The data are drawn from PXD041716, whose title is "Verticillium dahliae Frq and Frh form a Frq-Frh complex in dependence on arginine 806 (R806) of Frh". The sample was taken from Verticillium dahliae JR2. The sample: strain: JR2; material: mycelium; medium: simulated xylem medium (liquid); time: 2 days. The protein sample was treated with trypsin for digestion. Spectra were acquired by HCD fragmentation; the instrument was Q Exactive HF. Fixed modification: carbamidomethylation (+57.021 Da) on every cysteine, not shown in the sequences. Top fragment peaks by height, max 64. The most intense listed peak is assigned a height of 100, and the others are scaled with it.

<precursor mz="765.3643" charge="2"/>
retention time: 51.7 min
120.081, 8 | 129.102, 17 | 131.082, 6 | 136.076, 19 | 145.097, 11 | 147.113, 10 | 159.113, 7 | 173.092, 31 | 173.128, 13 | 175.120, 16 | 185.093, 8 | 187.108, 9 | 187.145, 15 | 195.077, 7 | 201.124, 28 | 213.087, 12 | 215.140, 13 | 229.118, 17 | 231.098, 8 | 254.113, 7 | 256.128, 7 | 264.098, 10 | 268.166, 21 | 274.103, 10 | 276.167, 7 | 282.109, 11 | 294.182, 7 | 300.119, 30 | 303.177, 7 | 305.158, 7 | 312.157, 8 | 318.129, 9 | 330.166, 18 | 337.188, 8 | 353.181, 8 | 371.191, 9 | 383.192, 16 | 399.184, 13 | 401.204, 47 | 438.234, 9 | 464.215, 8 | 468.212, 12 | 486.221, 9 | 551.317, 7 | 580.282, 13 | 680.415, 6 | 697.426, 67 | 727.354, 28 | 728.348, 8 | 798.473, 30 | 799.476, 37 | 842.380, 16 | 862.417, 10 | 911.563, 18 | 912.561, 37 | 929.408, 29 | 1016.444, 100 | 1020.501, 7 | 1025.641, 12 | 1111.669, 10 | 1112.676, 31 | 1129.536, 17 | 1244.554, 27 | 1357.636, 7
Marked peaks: none made
Peptide call: unknown